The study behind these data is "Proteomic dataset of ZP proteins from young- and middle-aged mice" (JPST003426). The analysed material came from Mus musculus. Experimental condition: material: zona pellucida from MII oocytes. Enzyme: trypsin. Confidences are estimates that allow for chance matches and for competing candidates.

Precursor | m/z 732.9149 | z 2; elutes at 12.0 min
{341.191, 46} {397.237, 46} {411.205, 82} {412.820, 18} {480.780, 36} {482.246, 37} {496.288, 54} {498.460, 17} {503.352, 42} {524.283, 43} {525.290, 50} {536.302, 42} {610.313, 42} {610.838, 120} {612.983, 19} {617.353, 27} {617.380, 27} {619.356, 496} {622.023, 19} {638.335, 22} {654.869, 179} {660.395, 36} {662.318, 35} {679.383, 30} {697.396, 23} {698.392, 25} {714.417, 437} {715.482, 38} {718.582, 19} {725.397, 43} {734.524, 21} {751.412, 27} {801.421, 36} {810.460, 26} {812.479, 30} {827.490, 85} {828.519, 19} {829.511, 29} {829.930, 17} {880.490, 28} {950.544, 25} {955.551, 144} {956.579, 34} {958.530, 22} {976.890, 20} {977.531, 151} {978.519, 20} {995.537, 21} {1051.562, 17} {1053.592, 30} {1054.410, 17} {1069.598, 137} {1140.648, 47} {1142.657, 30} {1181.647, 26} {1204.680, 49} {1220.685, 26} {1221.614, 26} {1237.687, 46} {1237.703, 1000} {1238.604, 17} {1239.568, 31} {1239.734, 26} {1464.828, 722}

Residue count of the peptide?
Residue count: 13.

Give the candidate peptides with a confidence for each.
(cam)-VAPANQIPDKLNK
Est. probability: 85%

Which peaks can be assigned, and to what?
617.35	y(5)
714.42	y(6)
827.49	y(7)
955.55	y(8)
1069.60	y(9)
1140.65	y(10)
1237.69	y(11)
619.36	y(11) 2+
654.87	y(12) 2+
638.34	b(6)
751.41	b(7)
1204.68	b(11)
697.40	y(6)-NH3
810.46	y(7)-NH3
1220.69	y(11)-NH3
610.84	y(11)-NH3 2+
1464.83	precursor
524.28	PANQI internal

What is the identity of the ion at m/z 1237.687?
m/z 1237.687 corresponds to y(11), i.e. the last 11 residues (PANQIPDKLNK), charge 1+.